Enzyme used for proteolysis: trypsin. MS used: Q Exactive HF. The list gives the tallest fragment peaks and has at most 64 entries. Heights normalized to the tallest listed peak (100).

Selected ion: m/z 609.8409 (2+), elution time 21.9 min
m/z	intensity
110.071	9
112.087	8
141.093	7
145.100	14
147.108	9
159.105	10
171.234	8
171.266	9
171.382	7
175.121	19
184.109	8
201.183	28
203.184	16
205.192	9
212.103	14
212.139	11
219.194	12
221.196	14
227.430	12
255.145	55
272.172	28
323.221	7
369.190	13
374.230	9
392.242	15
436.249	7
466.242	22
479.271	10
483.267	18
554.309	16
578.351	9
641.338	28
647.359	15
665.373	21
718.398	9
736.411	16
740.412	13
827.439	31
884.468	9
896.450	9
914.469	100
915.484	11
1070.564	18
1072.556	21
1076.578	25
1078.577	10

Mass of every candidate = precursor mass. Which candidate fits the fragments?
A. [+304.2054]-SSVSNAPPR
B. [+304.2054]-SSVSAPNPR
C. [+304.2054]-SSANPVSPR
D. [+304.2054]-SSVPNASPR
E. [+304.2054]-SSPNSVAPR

B fits best. Matched b and y ions by option: 10 for A, 12 for B, 6 for C, 8 for D and 6 for E.

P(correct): 99%
Fragment ions:
| m/z | ion |
|---|---|
| 112.087 | immonium R-NH3 |
| 175.121 | y1 |
| 184.109 | int PN-CO |
| 212.103 | int PN |
| 255.145 | y2-NH3 |
| 272.172 | y2 |
| 369.190 | y3-NH3 |
| 392.242 | b1 |
| 466.242 | y4-NH3 |
| 479.271 | b2 |
| 483.267 | y4 |
| 554.309 | y5 |
| 578.351 | b3 |
| 641.338 | y6 |
| 647.359 | b4-H2O |
| 665.373 | b4 |
| 718.398 | b5-H2O |
| 736.411 | b5 |
| 740.412 | y7 |
| 827.439 | y8 |